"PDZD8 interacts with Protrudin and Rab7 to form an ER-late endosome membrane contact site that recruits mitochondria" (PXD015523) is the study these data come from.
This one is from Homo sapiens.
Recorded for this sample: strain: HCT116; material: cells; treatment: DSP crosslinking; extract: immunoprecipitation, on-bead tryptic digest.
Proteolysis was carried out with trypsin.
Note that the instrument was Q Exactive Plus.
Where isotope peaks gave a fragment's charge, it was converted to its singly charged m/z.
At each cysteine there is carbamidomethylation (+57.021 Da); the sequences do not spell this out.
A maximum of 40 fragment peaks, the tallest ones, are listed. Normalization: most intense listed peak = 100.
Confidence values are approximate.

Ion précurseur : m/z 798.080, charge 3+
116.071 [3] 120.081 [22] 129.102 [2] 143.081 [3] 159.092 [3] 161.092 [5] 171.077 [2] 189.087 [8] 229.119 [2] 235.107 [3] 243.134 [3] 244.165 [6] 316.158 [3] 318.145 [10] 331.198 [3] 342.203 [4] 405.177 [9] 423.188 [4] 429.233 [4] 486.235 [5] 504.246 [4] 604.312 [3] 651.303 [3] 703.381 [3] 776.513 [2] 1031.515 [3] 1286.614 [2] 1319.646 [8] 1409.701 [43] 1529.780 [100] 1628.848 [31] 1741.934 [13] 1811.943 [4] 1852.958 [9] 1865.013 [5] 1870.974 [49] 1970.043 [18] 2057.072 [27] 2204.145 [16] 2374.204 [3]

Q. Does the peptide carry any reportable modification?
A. Negative.

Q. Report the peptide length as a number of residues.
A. 21 residues in total.

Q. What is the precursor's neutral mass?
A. With 1.00728 as the proton mass, (m/z − 1.00728) × 3 = 2391.218 Da.

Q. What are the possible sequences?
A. STFSVEIVPICKDNVVCLSPK
Match probability: 99%

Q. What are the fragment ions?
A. 120.081: immonium F, 129.102: y1-H2O, 161.092: a2, 171.077: b2-H2O, 189.087: b2, 229.119: internal-VE, 235.107: internal-FS, 243.134: internal-EI, 244.165: y2, 318.145: b3-H2O, 331.198: y3, 342.203: internal-VEI, 405.177: b4-H2O, 423.188: b4, 429.233: internal-SVEI, 504.246: b5-H2O, 604.312: y5, 651.303: b6, 703.381: y6, 1031.515: y9, 1319.646: y11, 1529.780: y13, 1628.848: y14, 1741.934: y15, 1852.958: y16-H2O, 1870.974: y16, 1970.043: y17, 2057.072: y18, 2204.145: y19

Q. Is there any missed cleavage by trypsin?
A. Yes: after K12 (1 in all).

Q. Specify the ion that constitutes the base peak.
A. Identity of m/z 1529.780: y13 - the last 13 residues (PICKDNVVCLSPK), charge 1+.

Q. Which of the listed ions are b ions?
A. b2, b4 and b6.